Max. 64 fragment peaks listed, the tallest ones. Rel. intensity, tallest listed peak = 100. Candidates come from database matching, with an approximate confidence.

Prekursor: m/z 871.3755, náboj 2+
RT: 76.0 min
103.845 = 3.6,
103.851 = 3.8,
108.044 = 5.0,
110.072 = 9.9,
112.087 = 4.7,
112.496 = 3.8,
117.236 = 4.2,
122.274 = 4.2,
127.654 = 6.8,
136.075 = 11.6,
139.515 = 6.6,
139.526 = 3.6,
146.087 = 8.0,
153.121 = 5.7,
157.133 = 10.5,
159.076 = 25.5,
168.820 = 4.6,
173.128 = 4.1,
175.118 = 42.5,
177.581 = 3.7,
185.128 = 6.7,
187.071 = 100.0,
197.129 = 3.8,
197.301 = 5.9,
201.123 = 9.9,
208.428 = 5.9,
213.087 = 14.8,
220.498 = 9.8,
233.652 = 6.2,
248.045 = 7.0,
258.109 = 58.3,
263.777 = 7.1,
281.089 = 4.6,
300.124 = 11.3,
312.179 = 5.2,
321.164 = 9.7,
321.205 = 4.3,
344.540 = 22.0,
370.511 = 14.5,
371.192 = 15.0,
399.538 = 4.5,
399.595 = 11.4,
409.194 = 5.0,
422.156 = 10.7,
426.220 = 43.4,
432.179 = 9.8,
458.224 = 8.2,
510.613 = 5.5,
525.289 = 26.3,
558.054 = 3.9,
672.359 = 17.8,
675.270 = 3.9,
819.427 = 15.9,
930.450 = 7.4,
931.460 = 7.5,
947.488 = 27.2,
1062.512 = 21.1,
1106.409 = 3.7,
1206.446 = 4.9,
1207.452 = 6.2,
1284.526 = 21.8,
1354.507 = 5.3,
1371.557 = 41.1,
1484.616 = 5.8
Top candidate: DAALSC[Cysteinyl]DQFFVNHR
ID confidence: good, 90%
Chemical formula: C73H108N22O24S2; Calculated monoisotopic mass: 1740.7348 Da; Precursor mass error: +0.9 ppm; Share of listed intensity explained: 66%; Bonds covered: 12 of 13
Annotated peaks: {"y1": 175.118, "y2": 312.179, "y3": 426.220, "y4": 525.289, "y5": 672.359, "y6": 819.427, "y7": 947.488, "y8": 1062.512, "y9": 1284.526, "y10": 1371.557, "b2": 187.071, "b3": 258.109, "b4": 371.192, "b5": 458.224, "y3-NH3": 409.194, "y7-NH3": 930.450, "a2": 159.076, "int AL-CO": 157.133, "int LS-CO": 173.128, "int AL": 185.128, "int LS": 201.123, "Imm-H": 110.072, "Imm-R-NH3": 112.087, "y7-NH3+i": 931.460}

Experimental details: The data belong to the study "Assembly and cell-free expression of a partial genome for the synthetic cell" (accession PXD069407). PURE reactions (37 °C, 16 h) digested overnight with trypsin in ammonium bicarbonate; nano-LC C18 (50 cm, 105 min gradient) on Q Exactive Plus, data-dependent top-10 HCD. Recorded for this sample: material: cell-free expression reaction (PURE system); time: 16 h at 37 °C; extract: tryptic digest. For digestion, trypsin was used.